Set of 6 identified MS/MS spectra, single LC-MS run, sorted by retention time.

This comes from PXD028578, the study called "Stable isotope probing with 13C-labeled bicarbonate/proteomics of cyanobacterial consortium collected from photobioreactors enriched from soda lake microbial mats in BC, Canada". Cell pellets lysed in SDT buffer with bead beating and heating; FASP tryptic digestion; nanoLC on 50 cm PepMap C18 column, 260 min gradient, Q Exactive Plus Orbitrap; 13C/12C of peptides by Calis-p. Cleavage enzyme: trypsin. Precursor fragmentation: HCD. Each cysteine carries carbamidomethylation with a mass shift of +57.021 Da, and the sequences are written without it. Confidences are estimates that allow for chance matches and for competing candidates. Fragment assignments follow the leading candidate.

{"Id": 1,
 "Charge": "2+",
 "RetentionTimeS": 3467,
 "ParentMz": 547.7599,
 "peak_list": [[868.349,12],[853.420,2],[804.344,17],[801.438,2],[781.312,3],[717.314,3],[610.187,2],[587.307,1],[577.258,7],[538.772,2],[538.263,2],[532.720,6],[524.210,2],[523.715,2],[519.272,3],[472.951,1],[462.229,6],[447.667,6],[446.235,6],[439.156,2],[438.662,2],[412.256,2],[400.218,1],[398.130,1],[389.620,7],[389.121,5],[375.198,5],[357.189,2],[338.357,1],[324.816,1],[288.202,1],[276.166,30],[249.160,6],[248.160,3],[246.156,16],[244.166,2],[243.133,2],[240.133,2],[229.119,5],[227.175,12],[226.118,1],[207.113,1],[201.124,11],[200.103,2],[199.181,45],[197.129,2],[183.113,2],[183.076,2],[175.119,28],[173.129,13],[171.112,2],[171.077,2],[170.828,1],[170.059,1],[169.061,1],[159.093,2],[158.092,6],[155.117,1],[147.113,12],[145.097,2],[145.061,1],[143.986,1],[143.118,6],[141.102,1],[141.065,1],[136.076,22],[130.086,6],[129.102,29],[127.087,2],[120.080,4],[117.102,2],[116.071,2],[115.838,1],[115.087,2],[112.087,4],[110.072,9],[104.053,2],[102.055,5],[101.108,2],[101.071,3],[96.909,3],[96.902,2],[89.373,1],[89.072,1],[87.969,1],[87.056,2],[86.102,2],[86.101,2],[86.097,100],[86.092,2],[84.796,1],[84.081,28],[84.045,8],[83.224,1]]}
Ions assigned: immonium L/I 86.097 | a2 199.181 | y2 276.166 | y1 175.119 | y8-CH4SO 804.344 | internal-LS-CO 173.129 | b2 227.175 | y8 868.349 | internal-LS 201.124 | y5 577.258 | y1-NH3 158.092 | y4 462.229 | immonium R-NH3 112.087 | y7 781.312 | y7-CH4SO 717.314 | internal-LS-H2O 183.113 | immonium M 104.053 | internal-SG 145.061
Matches:
  ILSGM(ox)DADTR, 99%
Termini: one end was not made by the enzyme

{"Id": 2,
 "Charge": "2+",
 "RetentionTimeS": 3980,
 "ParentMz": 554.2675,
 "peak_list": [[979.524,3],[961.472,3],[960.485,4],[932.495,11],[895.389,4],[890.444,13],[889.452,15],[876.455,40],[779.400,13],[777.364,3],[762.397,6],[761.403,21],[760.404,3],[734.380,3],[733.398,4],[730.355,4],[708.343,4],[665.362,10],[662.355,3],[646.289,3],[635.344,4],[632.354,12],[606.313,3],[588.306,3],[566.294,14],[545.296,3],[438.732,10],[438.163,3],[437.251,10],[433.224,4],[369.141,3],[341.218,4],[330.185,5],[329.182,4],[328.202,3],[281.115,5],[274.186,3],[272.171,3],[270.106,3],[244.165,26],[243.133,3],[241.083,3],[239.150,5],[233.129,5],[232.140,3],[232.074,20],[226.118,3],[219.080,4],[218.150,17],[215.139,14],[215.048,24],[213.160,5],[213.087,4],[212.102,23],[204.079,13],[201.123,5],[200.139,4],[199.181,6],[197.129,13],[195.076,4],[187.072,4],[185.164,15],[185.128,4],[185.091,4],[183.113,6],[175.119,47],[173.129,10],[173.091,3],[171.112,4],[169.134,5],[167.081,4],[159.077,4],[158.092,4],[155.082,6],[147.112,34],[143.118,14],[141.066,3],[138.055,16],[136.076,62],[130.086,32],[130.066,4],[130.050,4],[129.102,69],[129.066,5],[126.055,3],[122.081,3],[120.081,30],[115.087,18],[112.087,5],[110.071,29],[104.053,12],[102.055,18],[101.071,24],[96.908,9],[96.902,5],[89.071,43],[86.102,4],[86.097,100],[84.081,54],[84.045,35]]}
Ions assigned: immonium Y 136.076 | y1 175.119 | y7 876.455 | immonium E-H2O 84.045 | b2 232.074 | immonium E 102.055 | y4 566.294 | a2 204.079 | y6 779.400 | y3 437.251 | y5 665.362 | y7++ 438.732 | immonium R-NH3 112.087 | y1-NH3 158.092 | y2 274.186
Matches:
  ACPNVEYVR, 99%
Termini: one end was not made by the enzyme

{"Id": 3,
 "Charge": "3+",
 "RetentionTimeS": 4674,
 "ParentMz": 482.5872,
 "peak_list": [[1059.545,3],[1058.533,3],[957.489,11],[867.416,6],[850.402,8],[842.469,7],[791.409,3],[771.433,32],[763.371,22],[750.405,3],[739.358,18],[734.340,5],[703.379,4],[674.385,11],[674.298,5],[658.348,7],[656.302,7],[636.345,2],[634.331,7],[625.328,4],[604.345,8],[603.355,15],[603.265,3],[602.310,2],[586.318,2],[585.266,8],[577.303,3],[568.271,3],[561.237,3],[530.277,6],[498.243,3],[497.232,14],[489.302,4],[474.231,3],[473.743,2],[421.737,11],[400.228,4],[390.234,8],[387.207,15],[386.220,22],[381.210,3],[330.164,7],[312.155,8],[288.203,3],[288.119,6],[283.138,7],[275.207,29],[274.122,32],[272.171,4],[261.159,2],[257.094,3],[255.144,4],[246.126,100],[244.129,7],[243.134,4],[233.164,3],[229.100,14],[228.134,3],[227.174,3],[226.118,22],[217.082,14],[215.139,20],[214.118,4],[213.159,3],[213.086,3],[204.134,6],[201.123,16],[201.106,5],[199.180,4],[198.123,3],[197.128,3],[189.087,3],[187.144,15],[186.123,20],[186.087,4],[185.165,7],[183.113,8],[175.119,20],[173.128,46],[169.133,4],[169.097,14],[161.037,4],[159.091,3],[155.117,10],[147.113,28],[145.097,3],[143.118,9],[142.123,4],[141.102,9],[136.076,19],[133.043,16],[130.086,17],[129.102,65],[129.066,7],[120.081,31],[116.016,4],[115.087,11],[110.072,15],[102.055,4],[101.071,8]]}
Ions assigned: a2 246.126 | y1-H2O 129.102 | y7 771.433 | b2 274.122 | y2 275.207 | y1 147.113 | y7++ 386.220 | y1-NH3 130.086 | a1 133.043 | b3 387.207 | internal-PANVD 497.232 | y8++ 421.737 | y9 957.489 | y6 674.385 | y3 390.234 | internal-LTD-H2O 312.155 | b5-H2O 585.266 | b6-H2O 656.302 | internal-PAN 283.138 | internal-LTD 330.164 | y8 842.469 | internal-TDA 288.119 | y4 489.302 | internal-PANVDK 625.328 | y11++ 586.318
Matches:
  CLLTDAPANVDKK selected as M+1, 99%

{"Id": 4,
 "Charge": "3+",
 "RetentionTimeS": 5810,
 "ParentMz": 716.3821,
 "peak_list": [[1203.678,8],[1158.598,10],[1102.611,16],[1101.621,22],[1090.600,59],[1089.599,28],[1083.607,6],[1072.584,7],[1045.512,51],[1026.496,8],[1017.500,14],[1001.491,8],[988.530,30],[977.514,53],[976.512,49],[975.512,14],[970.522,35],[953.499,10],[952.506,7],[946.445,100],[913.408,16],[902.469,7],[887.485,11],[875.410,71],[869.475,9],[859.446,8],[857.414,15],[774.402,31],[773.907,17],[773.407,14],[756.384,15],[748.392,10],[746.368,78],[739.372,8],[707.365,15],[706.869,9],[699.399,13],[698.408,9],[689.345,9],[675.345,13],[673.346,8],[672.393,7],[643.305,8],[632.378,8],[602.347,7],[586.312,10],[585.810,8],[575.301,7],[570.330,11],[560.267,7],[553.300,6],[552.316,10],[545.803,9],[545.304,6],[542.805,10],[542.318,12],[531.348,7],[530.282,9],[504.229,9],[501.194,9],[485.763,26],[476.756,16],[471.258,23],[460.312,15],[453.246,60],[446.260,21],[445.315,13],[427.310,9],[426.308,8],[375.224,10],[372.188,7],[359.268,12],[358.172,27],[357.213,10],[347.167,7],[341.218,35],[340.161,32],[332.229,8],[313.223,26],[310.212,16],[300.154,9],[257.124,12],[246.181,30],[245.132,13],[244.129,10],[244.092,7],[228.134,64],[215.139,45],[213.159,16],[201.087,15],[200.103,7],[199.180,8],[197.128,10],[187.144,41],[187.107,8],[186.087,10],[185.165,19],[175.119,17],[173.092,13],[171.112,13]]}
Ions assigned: y9 946.445 | y7 746.368 | y8 875.410 | y10 1045.512 | b2 215.139 | a2 187.144 | b9-H2O 970.522 | y2 246.181 | b9 988.530 | internal-KDN 358.172 | b9-H2O++ 485.763 | b10 1101.621 | y4 446.260 | b3-H2O 310.212 | b8 887.485 | y11 1158.598 | b2-H2O 197.128 | y3-H2O 357.213 | y3 375.224 | b8-H2O 869.475 | internal-VAE 300.154 | y6 689.345 | b6 672.393 | y5 575.301 | b10-H2O 1083.607
Matches:
  ITITKDNTTIVAEGNEAEVK selected as M+1, 99%

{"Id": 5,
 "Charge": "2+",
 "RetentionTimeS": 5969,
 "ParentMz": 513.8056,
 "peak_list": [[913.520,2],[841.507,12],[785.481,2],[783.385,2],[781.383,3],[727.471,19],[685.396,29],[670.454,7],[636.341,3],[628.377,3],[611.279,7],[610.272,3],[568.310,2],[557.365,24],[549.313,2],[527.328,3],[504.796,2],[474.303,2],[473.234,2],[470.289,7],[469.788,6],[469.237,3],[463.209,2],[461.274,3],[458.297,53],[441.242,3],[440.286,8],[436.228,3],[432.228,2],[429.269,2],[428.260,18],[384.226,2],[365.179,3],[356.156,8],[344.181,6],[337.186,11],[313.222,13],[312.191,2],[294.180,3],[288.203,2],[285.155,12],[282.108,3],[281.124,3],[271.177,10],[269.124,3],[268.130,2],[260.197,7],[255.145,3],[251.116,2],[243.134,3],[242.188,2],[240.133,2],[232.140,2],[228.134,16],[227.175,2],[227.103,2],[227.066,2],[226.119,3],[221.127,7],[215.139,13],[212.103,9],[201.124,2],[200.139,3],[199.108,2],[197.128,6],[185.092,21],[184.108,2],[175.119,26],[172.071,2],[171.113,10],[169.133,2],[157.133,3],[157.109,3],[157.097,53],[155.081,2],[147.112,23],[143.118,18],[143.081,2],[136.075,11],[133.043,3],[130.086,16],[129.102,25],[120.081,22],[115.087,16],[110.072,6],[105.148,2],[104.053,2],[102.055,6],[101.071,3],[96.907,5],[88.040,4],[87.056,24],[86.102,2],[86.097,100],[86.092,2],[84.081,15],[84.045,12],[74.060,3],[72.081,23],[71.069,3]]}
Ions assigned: immonium L/I 86.097 | y4 458.297 | a2 157.097 | y1-H2O 129.102 | immonium N 87.056 | y5 557.365 | y1 147.112 | immonium V 72.081 | b2 185.092 | y7 727.471 | internal-GI-CO 143.118 | y1-NH3 130.086 | immonium K-NH3 84.081 | internal-TL 215.139 | y8 841.507 | internal-NGI 285.155 | internal-GI 171.113 | internal-PN 212.103 | b4 356.156 | y4-H2O 440.286 | y9++ isotope 470.289 | y2 260.197 | y6 670.454 | y9++ 469.788 | internal-VP 197.128 | a5 441.242 | b3-H2O 281.124 | internal-PTL-H2O 294.180 | b5 469.237 | immonium T 74.060 | y9-NH3++ 461.274 | internal-PNG 269.124 | b3-NH3 282.108 | p-NH3++ 504.796 | internal-PT 199.108 | b6 568.310 | internal-VP-CO 169.133 | internal-PTL 312.191 | internal-NGIV 384.226 | internal-PN-CO 184.108 | y2-H2O 242.188 | internal-NG 172.071
Matches:
  SPNGIVPTLK selected as M+1, 99%

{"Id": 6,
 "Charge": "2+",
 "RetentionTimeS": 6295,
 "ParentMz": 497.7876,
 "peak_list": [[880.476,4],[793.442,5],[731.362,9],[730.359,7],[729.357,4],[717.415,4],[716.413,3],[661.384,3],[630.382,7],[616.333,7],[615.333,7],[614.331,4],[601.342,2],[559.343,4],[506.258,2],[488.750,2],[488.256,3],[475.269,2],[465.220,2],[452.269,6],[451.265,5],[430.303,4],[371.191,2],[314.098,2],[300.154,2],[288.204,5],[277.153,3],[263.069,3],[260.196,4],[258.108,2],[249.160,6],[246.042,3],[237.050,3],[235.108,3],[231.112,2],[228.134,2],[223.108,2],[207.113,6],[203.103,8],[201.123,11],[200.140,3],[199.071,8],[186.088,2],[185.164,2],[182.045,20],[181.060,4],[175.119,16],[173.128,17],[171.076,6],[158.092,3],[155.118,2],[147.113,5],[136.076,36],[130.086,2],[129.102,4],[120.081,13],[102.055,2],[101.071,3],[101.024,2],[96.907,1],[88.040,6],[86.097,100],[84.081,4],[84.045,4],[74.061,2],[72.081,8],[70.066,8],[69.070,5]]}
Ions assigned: immonium L/I 86.097 | immonium Y 136.076 | a2 173.128 | b2 201.123 | y6 630.382 | internal-YA-CO 207.113 | y7 793.442 | y1 147.113 | immonium E-H2O 84.045 | y1-H2O 129.102 | y5 559.343 | y4 430.303 | y8 880.476 | y2 260.196 | immonium K-NH3 84.081 | internal-YA 235.108 | y1-NH3 130.086 | internal-EGL 300.154 | internal-AEG 258.108 | internal-AEGL 371.191 | immonium E 102.055
Matches:
  ISYAEGLIK selected as M+1, 95%